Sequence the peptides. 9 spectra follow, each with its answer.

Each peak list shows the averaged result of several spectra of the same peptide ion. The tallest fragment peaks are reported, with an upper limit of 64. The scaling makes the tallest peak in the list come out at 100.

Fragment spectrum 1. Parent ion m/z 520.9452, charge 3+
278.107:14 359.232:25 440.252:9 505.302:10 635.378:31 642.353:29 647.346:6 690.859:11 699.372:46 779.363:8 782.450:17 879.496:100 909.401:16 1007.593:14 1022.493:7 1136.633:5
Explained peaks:
278.11 b2
359.23 y3
440.25 y7(2+)
635.38 y5
642.35 y10(2+)
690.86 y11-17(2+)
699.37 y11(2+)
779.36 b6
782.45 y6
879.50 y7
909.40 b7-17
1007.59 y8
1022.49 b8-17
1136.63 y9
Putative IDs:
1) YNFEKPFLYLAR: secure
Backbone bonds with an ion: 8 of 11
Residues whose order the peaks leave open: L8-Y9, L10-R12

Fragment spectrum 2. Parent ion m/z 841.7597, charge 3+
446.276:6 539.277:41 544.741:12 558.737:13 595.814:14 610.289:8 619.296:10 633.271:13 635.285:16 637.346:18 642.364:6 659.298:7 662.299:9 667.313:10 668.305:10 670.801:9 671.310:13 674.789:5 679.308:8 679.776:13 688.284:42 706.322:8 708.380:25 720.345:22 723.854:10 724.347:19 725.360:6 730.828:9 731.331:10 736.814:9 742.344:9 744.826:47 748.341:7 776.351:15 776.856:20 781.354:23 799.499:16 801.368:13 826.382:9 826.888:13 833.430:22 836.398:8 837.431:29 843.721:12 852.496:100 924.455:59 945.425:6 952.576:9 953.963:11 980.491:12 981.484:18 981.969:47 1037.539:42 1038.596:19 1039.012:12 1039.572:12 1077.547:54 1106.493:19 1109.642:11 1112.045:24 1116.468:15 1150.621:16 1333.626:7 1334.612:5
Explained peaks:
539.28 y11(2+)
595.81 y12(2+)
619.30 y7
720.35 y8
748.34 b7
833.43 y9
953.96 y18(2+)
980.49 y10
1039.01 y20-18(2+)
1077.55 y11
1106.49 b10
1333.63 b12
1334.61 b12 isotope
Putative IDs:
1) VELSSTMQTEINLPFITADASGAK: probable
Backbone bonds with an ion: 9 of 23
Residues whose order the peaks leave open: V1-T6, Q8-E10, I11-N12, A18-K24

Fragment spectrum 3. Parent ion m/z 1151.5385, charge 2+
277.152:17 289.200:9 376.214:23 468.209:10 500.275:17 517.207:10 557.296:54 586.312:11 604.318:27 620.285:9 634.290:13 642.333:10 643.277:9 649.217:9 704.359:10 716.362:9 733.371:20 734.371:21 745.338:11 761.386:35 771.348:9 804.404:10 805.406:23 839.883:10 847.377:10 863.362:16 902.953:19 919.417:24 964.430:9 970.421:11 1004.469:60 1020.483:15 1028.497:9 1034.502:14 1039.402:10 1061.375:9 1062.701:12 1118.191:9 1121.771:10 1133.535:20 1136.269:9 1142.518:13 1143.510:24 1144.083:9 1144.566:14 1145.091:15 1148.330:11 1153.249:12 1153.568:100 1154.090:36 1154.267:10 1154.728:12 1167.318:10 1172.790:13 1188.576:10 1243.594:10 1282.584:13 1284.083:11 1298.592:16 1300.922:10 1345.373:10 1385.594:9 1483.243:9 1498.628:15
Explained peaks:
277.15 b2
376.21 b3
500.28 y4
557.30 y5
586.31 b5-18
604.32 b5
704.36 y6
733.37 b6
761.39 y7
804.40 b7
919.42 b8
1004.47 y9
1020.48 b9
1133.54 b10-18
1142.52 precursor-18(2+)
1282.58 y11
1298.59 b11
1498.63 y13
Putative IDs:
1) YLVLDEADTMFDQGFGPDIR: secure
Backbone bonds with an ion: 12 of 19
Residues whose order the peaks leave open: Y1-L2, L4-D5, M10-F11, D12-Q13, P17-R20

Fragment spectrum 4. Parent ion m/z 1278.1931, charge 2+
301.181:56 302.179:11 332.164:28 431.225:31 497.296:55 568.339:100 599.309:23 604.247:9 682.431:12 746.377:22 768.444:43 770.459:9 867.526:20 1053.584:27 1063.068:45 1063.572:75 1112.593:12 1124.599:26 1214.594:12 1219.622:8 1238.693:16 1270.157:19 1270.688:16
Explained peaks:
301.18 y3
302.18 y3 isotope
332.16 b3
431.23 b4
497.30 y5
568.34 y6
599.31 b6
746.38 b7
768.44 y8
867.53 y9
1053.58 y11
1063.07 y21(2+)
1063.57 y21(2+) isotope
1112.59 y22(2+)
1124.60 y12
Putative IDs:
1) TVMVPAFQTLETIAGEVSIAPVPGK: probable
Backbone bonds with an ion: 11 of 24
Residues whose order the peaks leave open: T1-M3, P5-A6, Q8-I13, G15-E16, S18-I19, P21-V22, P23-K25

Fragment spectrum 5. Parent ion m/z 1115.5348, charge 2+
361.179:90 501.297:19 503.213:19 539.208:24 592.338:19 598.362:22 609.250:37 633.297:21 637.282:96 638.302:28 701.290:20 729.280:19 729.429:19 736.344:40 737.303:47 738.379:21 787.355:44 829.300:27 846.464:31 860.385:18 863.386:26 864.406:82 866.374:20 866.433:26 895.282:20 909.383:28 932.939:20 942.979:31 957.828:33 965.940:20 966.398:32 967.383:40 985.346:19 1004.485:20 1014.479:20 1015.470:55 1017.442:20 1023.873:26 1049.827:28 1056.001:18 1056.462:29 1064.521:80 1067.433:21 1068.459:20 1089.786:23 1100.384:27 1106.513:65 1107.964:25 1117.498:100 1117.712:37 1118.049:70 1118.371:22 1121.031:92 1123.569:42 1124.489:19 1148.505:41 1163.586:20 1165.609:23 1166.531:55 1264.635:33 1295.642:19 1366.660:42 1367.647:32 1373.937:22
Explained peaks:
361.18 y3
609.25 b5
637.28 y5
736.34 y6
737.30 b6
738.38 y13-18(2+)
860.39 y15-17(2+)
864.41 y7
932.94 y16(2+)
966.40 b8
1014.48 y17(2+)
1056.00 y18-18(2+)
1056.46 y18-17(2+)
1064.52 y9
1067.43 b9
1106.51 precursor-18(2+)
1148.51 b10-18
1163.59 y10
1166.53 b10
1264.64 y11
1366.66 b12
1367.65 b12 isotope
Putative IDs:
1) TTYQDQQTTVSIQVFEGER: secure
Backbone bonds with an ion: 11 of 18
Residues whose order the peaks leave open: Q4-D5, Q7-T8, S11-I12, F15-E16, G17-R19

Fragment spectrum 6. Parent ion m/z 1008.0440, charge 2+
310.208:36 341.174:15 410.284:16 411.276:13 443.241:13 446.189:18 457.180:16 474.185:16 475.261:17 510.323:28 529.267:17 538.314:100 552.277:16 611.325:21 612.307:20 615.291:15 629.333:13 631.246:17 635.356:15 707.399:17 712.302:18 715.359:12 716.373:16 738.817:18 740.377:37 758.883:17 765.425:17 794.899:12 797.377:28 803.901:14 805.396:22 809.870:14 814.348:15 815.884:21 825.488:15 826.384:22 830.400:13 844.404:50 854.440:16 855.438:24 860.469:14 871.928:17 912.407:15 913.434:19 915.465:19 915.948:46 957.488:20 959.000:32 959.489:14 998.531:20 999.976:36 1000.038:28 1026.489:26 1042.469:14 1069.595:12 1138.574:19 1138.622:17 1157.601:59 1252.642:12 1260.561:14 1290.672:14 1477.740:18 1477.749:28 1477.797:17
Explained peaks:
310.21 b3
510.32 a5
538.31 b5
611.33 y5
635.36 b6
740.38 y6
794.90 y14-18(2+)
797.38 y7
803.90 y14(2+)
844.40 y15-18(2+)
912.41 y8
1138.57 y10
1477.75 y13
Putative IDs:
1) VPIVEPEILLDGEHGIER: secure
Backbone bonds with an ion: 9 of 17
Residues whose order the peaks leave open: V1-I3, E7-I8, H14-R18

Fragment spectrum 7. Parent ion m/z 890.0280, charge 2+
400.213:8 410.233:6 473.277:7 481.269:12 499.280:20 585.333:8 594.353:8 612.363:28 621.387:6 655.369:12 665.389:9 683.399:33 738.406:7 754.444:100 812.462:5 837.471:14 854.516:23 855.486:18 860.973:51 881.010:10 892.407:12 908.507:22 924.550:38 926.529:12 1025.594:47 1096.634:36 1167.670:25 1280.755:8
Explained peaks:
410.23 b5-18
473.28 y4
481.27 b6-18
499.28 b6
594.35 b7-18
612.36 b7
665.39 b8-18
683.40 b8
754.44 b9
837.47 b10-18
855.49 b10
881.01 precursor-18(2+)
908.51 b11-18
924.55 y9
926.53 b11
1025.59 b12
1096.63 y11
1167.67 y12
1280.76 y13
Putative IDs:
1) VAVASALAATAVPALVQAR: probable
Backbone bonds with an ion: 8 of 18
Residues whose order the peaks leave open: V1-A6, P13-L15, V16-R19

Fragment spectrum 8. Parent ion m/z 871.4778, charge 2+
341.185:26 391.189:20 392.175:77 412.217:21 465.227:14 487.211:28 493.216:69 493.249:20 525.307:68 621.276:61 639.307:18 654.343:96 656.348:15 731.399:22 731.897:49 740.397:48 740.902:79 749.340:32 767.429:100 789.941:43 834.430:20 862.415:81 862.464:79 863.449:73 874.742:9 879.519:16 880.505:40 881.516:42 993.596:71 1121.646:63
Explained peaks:
341.19 y3
392.18 b3
412.22 y4
465.23 a4
487.21 ETQQ internal
493.22 b4
525.31 y5
621.28 b5
654.34 y6
731.40 y13-18(2+)
731.90 y13-17(2+)
740.40 y13(2+)
740.90 y13(2+) isotope
749.34 b6
767.43 y7
789.94 y14(2+)
834.43 a7
862.42 b7
862.46 precursor-18(2+)
880.51 y8
881.52 y8 isotope
993.60 y9
1121.65 y10
Putative IDs:
1) YVETQQLLLQ[Deamidated]IAGHK: secure
Backbone bonds with an ion: 12 of 14
Residues whose order the peaks leave open: G13-K15

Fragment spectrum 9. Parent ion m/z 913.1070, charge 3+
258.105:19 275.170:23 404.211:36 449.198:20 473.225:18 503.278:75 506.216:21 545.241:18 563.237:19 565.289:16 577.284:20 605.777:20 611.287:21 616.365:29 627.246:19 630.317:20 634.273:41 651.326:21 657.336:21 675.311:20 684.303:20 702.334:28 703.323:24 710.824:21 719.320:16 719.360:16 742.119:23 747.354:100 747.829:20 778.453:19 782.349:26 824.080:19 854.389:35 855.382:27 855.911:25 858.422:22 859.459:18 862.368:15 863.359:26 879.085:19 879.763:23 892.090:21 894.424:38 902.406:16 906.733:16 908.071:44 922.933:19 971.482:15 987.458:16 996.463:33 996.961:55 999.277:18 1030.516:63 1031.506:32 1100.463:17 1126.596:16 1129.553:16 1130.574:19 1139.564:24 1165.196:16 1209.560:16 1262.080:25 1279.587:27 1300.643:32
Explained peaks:
275.17 y2
404.21 y3
503.28 y4
545.24 b5-18
563.24 b5
565.29 y10(2+)
616.37 y5
634.27 b6
719.36 a7
747.35 b7
859.46 y7
894.42 b8
987.46 y19-17(2+)
1030.52 y9
1031.51 y9 isotope
1129.55 y10
1130.57 y10 isotope
1279.59 b12
1300.64 y12
Putative IDs:
1) VGQDYAIFEQGASAGNVGNENLVEQK: secure
Backbone bonds with an ion: 13 of 25
Residues whose order the peaks leave open: V1-Y5, E9-A12, S13-A14, G15-N16, G18-N19, E20-N21, Q25-K26

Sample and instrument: Material from Zea mays was analysed. The method of fragmentation was CID.